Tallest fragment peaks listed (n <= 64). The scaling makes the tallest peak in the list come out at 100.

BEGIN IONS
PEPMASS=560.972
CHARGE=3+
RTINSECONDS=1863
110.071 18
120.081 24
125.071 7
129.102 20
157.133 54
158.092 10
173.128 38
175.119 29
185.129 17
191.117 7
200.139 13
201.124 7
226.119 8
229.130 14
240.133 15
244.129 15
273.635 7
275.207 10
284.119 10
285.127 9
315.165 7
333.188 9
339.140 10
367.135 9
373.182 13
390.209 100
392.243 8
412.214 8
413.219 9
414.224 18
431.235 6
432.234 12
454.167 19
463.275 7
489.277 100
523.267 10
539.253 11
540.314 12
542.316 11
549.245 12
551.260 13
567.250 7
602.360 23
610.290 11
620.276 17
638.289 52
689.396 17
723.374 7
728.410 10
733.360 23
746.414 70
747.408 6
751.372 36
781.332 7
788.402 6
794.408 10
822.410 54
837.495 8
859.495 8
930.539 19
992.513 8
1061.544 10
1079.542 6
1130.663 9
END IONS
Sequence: ALGGDHSIAIGSLVGSAR, probability 0.99
Matched intensity: 72%
Backbone bonds with an ion: 12 of 17
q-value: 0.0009
From protein: Arginase (rocF, A0A558GEV3)
Location: 97-114
Termini: one end was not made by the enzyme
Residues whose order the peaks leave open: A1-L2, G3-H6, S16-A17
Annotation: immonium H at 110.071, a2 at 157.133, y1-NH3 at 158.092, int. SI-CO at 173.128, y1 at 175.119, b2 at 185.129, int. SI at 201.124, int. VGS-H2O at 226.119, y2-NH3 at 229.130, int. VGS at 244.129, int. VGSA at 315.165, y3 at 333.188, int. GGDH at 367.135, y4-NH3 at 373.182, y4 at 390.209, y5 at 489.277, b6 at 551.260, y6 at 602.360, a7 at 610.290, b7-H2O at 620.276, b7 at 638.289, y7 at 689.396, a8 at 723.374, y8-H2O at 728.410, b8-H2O at 733.360, y8 at 746.414, b8 at 751.372, b9 at 822.410, y9 at 859.495, y10 at 930.539, b11 at 992.513, b12-H2O at 1061.544, b12 at 1079.542, y12 at 1130.663

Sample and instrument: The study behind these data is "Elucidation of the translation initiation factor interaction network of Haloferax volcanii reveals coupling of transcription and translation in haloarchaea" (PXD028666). In terms of species, the sample is from Haloferax volcanii. Sample details: material: cytoplasmic extract, nickel affinity eluate; extract: His6-tag co-affinity isolation, tryptic digest. The protease here was trypsin. Data were collected with HCD fragmentation on LTQ Orbitrap Velos.